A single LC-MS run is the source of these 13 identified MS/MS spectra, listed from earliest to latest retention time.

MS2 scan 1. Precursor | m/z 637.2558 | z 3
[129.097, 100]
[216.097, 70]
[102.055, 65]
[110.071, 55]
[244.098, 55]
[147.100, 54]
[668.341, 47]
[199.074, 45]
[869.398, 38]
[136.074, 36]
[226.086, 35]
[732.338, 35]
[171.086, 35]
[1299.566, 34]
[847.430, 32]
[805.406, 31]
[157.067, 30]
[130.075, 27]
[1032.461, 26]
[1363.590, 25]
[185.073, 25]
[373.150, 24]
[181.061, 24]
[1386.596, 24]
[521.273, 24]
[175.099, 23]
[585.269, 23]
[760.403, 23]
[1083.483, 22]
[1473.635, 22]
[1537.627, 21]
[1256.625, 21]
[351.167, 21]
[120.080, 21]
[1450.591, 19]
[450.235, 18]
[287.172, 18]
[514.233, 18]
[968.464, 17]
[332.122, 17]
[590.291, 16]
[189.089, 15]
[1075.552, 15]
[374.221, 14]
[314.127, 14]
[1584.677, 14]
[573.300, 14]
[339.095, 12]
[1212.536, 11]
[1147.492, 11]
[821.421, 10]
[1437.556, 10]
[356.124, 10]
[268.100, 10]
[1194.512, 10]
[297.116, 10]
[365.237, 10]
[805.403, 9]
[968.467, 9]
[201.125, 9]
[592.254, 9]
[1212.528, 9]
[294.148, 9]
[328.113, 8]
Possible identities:
1) NEESSSEDYHFAYGM(ox)K (99%)
Matched peaks: {"294.148": "y2+", "351.167": "y3+", "514.233": "y4+", "585.269": "y5+", "732.338": "y6+", "869.398": "y7+", "1032.461": "y8+", "1147.492": "y9+", "1450.591": "y12+", "1537.627": "y13+", "287.172": "y3-CH4SO+", "450.235": "y4-CH4SO+", "521.273": "y5-CH4SO+", "668.341": "y6-CH4SO+", "805.403": "y7-CH4SO+", "968.464": "y8-CH4SO+", "1083.483": "y9-CH4SO+", "1212.536": "y10-CH4SO+", "1299.566": "y11-CH4SO+", "1386.596": "y12-CH4SO+", "1473.635": "y13-CH4SO+", "216.097": "a2+", "102.055": "imm E", "110.071": "imm H", "120.080": "imm F", "136.074": "imm Y"}

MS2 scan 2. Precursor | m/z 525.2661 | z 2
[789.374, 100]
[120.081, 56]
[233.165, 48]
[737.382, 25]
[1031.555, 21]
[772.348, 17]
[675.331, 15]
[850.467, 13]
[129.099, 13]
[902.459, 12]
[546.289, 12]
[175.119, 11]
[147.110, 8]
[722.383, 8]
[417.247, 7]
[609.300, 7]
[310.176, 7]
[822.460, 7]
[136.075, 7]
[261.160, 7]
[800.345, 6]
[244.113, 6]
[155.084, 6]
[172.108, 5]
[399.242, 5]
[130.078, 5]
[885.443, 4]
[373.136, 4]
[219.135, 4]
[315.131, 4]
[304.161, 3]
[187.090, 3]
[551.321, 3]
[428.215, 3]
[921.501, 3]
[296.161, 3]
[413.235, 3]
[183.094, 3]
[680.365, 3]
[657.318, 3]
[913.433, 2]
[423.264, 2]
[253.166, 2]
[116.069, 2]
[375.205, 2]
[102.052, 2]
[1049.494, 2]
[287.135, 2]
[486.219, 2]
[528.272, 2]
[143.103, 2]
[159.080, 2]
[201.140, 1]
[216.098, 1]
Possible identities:
1) FINEEIER (99%)
Matched peaks: {"175.119": "y1+", "304.161": "y2+", "417.247": "y3+", "546.289": "y4+", "675.331": "y5+", "789.374": "y6+", "902.459": "y7+", "261.160": "b2+", "375.205": "b3+", "287.135": "y2-NH3+", "528.272": "y4-H2O+", "657.318": "y5-H2O+", "772.348": "y6-NH3+", "233.165": "a2+", "373.136": "NEE internal", "486.219": "INEE internal", "120.081": "imm F"}

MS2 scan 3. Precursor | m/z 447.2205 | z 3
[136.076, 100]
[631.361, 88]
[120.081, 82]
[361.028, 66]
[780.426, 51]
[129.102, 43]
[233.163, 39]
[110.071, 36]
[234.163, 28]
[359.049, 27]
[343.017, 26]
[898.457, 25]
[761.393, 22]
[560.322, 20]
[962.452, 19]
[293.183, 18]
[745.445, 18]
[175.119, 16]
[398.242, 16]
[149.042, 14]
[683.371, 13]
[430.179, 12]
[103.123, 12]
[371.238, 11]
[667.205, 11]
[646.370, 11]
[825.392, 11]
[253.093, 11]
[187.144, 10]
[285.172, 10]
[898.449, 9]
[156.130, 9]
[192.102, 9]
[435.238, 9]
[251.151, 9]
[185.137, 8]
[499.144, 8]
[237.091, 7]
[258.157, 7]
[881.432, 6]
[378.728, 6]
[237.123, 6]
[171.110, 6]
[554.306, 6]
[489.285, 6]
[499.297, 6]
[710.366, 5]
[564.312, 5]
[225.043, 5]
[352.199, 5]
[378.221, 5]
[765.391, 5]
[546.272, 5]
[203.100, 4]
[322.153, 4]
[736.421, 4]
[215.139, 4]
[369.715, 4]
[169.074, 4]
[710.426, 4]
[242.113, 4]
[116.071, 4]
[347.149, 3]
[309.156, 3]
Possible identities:
1) YTLHDFQIM(ox)R (99%)
Matched peaks: {"175.119": "y1+", "322.153": "y2+", "435.238": "y3+", "710.366": "y5+", "825.392": "y6+", "962.452": "y7+", "258.157": "y2-CH4SO+", "371.238": "y3-CH4SO+", "499.297": "y4-CH4SO+", "546.272": "y4-NH3+", "646.370": "y5-CH4SO+", "761.393": "y6-CH4SO+", "898.449": "y7-CH4SO+", "237.123": "a2+", "352.199": "TLH internal", "110.071": "imm H", "120.081": "imm F", "136.076": "imm Y"}

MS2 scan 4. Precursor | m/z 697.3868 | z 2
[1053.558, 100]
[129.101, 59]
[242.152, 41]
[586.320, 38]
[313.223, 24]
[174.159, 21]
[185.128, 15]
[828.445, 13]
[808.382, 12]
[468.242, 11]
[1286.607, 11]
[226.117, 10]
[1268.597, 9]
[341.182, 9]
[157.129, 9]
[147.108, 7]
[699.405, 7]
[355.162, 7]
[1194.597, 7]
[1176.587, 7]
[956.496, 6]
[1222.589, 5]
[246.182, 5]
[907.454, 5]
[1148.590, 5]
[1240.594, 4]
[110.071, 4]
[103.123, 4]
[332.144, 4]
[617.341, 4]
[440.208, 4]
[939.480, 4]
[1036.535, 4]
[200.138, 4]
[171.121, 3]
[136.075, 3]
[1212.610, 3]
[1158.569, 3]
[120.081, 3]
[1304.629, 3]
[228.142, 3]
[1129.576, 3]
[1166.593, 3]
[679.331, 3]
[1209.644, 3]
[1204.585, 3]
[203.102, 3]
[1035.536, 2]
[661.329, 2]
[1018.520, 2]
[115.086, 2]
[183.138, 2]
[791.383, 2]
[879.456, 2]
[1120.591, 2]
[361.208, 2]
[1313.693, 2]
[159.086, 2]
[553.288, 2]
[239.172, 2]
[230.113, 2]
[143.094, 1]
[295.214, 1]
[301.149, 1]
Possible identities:
1) LAGVPQELPQDVK (99%)
Matched peaks: {"246.182": "y2+", "361.208": "y3+", "586.320": "y5+", "699.405": "y6+", "828.445": "y7+", "956.496": "y8+", "1053.558": "y9+", "1209.644": "y11+", "185.128": "b2+", "242.152": "b3+", "1148.590": "b11+", "129.101": "y1-H2O+", "939.480": "y8-NH3+", "1035.536": "y9-H2O+", "1036.535": "y9-NH3+", "226.117": "PQ internal", "355.162": "PQE internal", "468.242": "PQEL internal"}

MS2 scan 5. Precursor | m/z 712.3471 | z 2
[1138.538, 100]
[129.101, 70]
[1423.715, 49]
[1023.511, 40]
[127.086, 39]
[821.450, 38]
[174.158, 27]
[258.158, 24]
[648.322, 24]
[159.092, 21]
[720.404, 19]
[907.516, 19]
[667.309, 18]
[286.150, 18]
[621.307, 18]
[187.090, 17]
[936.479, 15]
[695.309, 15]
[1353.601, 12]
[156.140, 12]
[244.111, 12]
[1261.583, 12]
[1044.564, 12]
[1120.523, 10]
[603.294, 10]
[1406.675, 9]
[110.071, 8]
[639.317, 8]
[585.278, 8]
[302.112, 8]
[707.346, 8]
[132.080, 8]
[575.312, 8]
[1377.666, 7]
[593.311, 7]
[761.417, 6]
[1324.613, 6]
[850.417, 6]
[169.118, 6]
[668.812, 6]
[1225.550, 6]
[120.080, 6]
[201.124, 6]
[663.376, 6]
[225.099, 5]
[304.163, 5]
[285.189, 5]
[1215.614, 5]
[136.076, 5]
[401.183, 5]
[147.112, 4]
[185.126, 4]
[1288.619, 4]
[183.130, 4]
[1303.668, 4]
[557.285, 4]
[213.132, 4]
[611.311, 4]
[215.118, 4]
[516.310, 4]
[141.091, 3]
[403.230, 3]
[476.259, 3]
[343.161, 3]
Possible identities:
1) VWDSDTGFLVER (99%)
Matched peaks: {"304.163": "y2+", "403.230": "y3+", "516.310": "y4+", "663.376": "y5+", "720.404": "y6+", "821.450": "y7+", "936.479": "y8+", "1023.511": "y9+", "1138.538": "y10+", "1324.613": "y11+", "286.150": "b2+", "401.183": "b3+", "1120.523": "b10+", "258.158": "a2+", "120.080": "imm F", "159.092": "imm W"}

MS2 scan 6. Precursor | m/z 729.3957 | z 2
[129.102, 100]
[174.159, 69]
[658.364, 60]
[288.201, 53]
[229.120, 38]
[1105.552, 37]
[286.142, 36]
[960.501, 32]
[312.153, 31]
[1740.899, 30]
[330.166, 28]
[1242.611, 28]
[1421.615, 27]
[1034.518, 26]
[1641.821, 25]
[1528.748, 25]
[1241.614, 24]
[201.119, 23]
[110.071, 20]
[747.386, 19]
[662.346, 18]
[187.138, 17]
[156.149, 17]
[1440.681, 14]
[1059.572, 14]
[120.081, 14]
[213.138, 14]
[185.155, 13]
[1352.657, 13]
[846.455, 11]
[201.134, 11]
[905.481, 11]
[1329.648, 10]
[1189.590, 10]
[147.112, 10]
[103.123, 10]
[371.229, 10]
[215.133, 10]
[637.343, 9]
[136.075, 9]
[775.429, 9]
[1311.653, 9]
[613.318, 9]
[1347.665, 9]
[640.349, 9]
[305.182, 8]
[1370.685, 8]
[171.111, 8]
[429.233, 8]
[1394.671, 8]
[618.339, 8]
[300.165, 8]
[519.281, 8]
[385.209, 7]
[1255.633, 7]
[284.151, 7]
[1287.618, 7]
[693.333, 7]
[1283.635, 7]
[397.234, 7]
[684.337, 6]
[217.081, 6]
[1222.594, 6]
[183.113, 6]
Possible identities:
1) IGDLVNVEVDVTGK (90%)
Matched peaks: {"147.112": "y1+", "305.182": "y3+", "519.281": "y5+", "618.339": "y6+", "747.386": "y7+", "846.455": "y8+", "960.501": "y9+", "1059.572": "y10+", "171.111": "b2+", "286.142": "b3+", "1311.653": "b13+", "129.102": "y1-H2O+"}
Looks chimeric with: IDTIVISAQHAEEISTADLR, charge 3, m/z 728.05; its peaks: b2+ 229.120, y2+ 288.201, b3+ 330.166, y6+ 662.346, y7+ 775.429, y11+ 1241.614

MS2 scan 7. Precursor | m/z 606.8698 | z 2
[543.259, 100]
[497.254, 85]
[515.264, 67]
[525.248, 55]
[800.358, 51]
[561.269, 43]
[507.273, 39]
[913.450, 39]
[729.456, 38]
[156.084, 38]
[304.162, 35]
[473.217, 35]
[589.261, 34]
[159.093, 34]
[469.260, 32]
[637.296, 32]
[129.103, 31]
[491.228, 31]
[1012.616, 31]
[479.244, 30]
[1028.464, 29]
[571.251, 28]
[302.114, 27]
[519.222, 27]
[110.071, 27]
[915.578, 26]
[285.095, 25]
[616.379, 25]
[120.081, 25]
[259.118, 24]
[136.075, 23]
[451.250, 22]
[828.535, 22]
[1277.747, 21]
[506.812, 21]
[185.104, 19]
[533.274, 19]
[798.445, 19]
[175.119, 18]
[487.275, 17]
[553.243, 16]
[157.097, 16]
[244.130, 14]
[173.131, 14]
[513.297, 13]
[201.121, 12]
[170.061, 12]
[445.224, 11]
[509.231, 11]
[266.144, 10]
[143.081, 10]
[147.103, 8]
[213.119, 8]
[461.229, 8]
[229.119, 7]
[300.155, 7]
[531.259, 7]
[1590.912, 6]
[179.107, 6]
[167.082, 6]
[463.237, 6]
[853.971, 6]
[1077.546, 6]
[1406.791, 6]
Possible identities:
1) ISPSVLQVITR (90%)
Matched peaks: {"175.119": "y1+", "616.379": "y5+", "729.456": "y6+", "828.535": "y7+", "915.578": "y8+", "1012.616": "y9+", "506.812": "y9++", "201.121": "b2+", "173.131": "a2+"}

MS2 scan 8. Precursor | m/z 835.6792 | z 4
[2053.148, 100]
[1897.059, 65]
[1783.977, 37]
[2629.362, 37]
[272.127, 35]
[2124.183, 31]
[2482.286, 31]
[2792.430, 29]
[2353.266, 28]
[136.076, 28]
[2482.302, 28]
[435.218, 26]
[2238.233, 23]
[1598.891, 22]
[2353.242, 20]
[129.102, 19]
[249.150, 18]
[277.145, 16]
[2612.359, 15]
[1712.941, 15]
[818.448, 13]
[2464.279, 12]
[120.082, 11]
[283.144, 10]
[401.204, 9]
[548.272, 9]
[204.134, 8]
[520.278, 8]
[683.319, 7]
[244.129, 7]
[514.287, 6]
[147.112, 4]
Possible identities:
1) DGVYLYFEDNAGVIVNPKGEMKGSAITGPVAK (90%)
Matched peaks: {"147.112": "y1+", "1783.977": "y18+", "1897.059": "y19+", "2053.148": "y21+", "2124.183": "y22+", "2238.233": "y23+", "2353.266": "y24+", "2482.302": "y25+", "2629.362": "y26+", "2792.430": "y27+", "272.127": "b3+", "548.272": "b5+", "129.102": "y1-H2O+", "2464.279": "y25-H2O+", "2612.359": "y26-NH3+", "244.129": "a3+", "520.278": "a5+", "120.082": "imm F", "136.076": "imm Y"}

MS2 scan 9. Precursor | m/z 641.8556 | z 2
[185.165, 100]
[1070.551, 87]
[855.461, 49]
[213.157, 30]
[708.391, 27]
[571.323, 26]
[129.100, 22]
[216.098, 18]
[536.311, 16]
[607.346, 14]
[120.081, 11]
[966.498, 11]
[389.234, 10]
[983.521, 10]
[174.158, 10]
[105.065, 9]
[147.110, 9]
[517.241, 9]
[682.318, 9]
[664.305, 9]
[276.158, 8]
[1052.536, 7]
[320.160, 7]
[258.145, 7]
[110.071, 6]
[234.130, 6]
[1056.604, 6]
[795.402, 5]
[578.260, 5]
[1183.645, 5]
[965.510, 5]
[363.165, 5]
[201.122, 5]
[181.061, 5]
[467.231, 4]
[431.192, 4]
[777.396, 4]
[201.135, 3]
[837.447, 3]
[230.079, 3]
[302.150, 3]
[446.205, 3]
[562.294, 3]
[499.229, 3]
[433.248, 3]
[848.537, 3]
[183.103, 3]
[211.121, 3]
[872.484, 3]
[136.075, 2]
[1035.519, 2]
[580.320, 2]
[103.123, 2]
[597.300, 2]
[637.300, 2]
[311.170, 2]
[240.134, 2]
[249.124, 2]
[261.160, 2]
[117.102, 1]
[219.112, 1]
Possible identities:
1) VISQFTAFIEK (99%)
Matched peaks: {"147.110": "y1+", "276.158": "y2+", "389.234": "y3+", "536.311": "y4+", "607.346": "y5+", "708.391": "y6+", "855.461": "y7+", "983.521": "y8+", "1070.551": "y9+", "1183.645": "y10+", "213.157": "b2+", "258.145": "y2-H2O+", "837.447": "y7-H2O+", "965.510": "y8-H2O+", "966.498": "y8-NH3+", "1052.536": "y9-H2O+", "185.165": "a2+", "201.122": "IS internal", "216.098": "SQ internal", "219.112": "AF internal", "249.124": "FT internal", "261.160": "FI internal", "302.150": "FTA-H2O internal", "320.160": "FTA internal", "363.165": "SQF internal", "433.248": "TAFI internal", "467.231": "FTAF internal", "120.081": "imm F"}

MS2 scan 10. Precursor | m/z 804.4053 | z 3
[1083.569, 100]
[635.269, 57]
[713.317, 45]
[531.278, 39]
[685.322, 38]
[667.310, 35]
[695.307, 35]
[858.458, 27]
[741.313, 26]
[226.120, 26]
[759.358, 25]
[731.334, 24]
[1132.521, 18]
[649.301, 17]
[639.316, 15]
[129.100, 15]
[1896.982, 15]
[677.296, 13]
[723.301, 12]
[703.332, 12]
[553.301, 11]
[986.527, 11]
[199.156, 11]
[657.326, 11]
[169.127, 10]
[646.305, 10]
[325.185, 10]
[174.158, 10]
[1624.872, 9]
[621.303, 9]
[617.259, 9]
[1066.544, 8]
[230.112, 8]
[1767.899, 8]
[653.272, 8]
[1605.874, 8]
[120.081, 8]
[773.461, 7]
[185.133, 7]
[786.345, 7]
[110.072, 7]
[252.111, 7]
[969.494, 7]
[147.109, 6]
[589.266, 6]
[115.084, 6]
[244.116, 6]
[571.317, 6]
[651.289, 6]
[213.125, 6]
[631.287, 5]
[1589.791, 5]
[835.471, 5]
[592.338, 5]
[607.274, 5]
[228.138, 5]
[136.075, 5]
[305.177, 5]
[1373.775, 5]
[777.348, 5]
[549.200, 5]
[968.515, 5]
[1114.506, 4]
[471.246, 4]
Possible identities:
1) LLDELM(ox)ASQDPVPQVLDPESAK (90%)
Matched peaks: {"531.278": "y5+", "646.305": "y6+", "858.458": "y8+", "1083.569": "y10+", "471.246": "b4+", "1132.521": "b10+", "968.515": "y9-H2O+", "969.494": "y9-NH3+", "1066.544": "y10-NH3+", "1114.506": "b10-H2O+", "325.185": "VPQ internal", "553.301": "PQVLD internal"}

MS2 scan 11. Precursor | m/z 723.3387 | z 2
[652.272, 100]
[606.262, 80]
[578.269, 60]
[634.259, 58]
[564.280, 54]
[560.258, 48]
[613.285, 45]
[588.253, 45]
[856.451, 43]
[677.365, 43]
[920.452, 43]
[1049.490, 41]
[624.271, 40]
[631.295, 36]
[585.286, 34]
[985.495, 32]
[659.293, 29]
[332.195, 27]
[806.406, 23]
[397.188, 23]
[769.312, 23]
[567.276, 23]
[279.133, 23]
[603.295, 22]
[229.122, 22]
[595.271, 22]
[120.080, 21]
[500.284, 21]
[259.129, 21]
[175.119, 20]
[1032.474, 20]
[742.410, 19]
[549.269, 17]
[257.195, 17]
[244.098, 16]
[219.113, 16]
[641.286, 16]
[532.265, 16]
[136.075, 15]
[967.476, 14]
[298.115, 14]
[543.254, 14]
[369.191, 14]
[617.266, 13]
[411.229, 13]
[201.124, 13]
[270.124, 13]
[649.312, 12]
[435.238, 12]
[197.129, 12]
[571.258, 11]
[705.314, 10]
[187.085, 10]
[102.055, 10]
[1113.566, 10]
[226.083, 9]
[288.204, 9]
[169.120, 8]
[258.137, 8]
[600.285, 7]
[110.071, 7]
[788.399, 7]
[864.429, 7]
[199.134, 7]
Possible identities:
1) (pyro)-QWVENEIEM(ox)LR (99%)
Matched peaks: {"175.119": "y1+", "288.204": "y2+", "435.238": "y3+", "564.280": "y4+", "677.365": "y5+", "806.406": "y6+", "920.452": "y7+", "1049.490": "y8+", "298.115": "b2+", "397.188": "b3+", "769.312": "b6+", "500.284": "y4-CH4SO+", "742.410": "y6-CH4SO+", "788.399": "y6-H2O+", "856.451": "y7-CH4SO+", "985.495": "y8-CH4SO+", "1032.474": "y8-NH3+", "270.124": "a2+", "369.191": "a3+", "102.055": "imm E"}

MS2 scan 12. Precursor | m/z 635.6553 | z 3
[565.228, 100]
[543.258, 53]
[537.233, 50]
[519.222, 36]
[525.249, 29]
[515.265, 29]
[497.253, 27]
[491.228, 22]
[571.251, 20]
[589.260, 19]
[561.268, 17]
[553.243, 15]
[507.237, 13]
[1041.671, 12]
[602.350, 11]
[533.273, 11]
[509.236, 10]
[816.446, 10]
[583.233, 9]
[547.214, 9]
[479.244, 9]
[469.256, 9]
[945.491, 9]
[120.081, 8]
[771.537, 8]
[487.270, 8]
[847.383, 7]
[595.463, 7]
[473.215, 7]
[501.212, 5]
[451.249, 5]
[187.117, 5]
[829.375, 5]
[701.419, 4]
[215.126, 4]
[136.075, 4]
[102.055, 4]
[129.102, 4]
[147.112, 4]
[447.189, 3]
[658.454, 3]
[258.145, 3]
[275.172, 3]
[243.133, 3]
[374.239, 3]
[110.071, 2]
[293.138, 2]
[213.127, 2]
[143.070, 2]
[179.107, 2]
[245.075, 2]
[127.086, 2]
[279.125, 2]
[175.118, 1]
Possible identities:
1) APSFDESLLEDVIDVQK (90%)
Matched peaks: {"147.112": "y1+", "275.172": "y2+", "374.239": "y3+", "602.350": "y5+", "701.419": "y6+", "816.446": "y7+", "945.491": "y8+", "847.383": "b8+", "129.102": "y1-H2O+", "258.145": "y2-NH3+", "829.375": "b8-H2O+", "102.055": "imm E", "120.081": "imm F"}

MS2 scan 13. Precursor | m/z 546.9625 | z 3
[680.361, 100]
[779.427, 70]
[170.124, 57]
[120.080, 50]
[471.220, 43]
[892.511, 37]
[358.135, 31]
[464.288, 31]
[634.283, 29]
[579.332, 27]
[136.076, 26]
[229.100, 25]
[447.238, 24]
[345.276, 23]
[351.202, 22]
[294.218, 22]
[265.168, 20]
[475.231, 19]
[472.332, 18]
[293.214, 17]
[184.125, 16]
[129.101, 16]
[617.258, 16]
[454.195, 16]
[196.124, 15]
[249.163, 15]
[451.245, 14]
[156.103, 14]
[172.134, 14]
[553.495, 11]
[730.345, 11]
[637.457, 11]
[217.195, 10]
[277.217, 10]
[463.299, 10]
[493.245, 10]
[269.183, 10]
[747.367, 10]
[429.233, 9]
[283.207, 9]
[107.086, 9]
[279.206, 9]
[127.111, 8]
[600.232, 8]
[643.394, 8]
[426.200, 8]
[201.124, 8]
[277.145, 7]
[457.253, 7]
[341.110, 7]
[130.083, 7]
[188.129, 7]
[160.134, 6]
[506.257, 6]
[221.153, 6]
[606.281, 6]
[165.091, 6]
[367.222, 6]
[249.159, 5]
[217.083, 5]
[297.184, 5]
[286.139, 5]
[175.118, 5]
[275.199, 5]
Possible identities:
1) NNELYILVTDLGFK (99%)
Matched peaks: {"351.202": "y3+", "464.288": "y4+", "680.361": "y6+", "779.427": "y7+", "892.511": "y8+", "358.135": "b3+", "471.220": "b4+", "634.283": "b5+", "747.367": "b6+", "129.101": "y1-H2O+", "341.110": "b3-NH3+", "454.195": "b4-NH3+", "617.258": "b5-NH3+", "730.345": "b6-NH3+", "201.124": "VT internal", "217.083": "TD internal", "286.139": "DLG internal", "429.233": "LVTD internal", "120.080": "imm F", "136.076": "imm Y"}

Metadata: Protein digestion was performed with trypsin.